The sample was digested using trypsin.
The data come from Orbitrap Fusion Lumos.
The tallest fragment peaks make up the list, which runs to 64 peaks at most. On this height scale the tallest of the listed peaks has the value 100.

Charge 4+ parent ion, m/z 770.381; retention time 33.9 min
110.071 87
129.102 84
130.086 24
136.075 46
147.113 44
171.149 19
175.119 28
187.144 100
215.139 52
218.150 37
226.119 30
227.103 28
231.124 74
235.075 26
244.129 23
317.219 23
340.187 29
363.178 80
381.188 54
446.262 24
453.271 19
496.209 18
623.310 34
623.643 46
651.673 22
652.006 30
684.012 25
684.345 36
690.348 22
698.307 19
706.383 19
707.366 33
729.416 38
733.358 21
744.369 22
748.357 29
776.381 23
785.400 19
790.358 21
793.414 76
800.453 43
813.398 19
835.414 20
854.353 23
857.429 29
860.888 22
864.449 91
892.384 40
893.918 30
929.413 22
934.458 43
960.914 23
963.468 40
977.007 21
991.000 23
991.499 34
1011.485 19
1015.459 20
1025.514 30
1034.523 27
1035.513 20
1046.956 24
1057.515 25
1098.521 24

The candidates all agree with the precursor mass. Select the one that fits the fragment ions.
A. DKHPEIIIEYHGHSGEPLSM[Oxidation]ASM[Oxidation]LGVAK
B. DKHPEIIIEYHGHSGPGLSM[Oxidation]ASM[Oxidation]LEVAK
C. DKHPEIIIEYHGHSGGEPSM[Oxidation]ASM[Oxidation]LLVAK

(B)
Matched b and y ions: 7 for A, 17 for B and 7 for C.

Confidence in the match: 99%
Labelled peaks: 110.071 = immonium H, 129.102 = y1-H2O, 130.086 = y1-NH3, 136.075 = immonium Y, 147.113 = y1, 218.150 = y2, 226.119 = b2-H2O, 227.103 = b2-NH3, 235.075 = int(SM[Oxidation]), 244.129 = b2, 317.219 = y3, 340.187 = int(PEI), 363.178 = b3-H2O, 381.188 = b3, 446.262 = y4, 453.271 = int(PEII), 623.310 = b17^3, 623.643 = b17^3 13C, 706.383 = y6, 729.416 = y7-CH4SO, 776.381 = y7-NH3, 785.400 = b13^2, 793.414 = y7, 800.453 = y8-CH4SO, 857.429 = b15^2, 864.449 = y8, 934.458 = b17^2, 991.000 = b18^2, 991.499 = b18^2 13C, 1011.485 = y9, 1025.514 = b19-H2O^2, 1034.523 = b19^2, 1098.521 = y10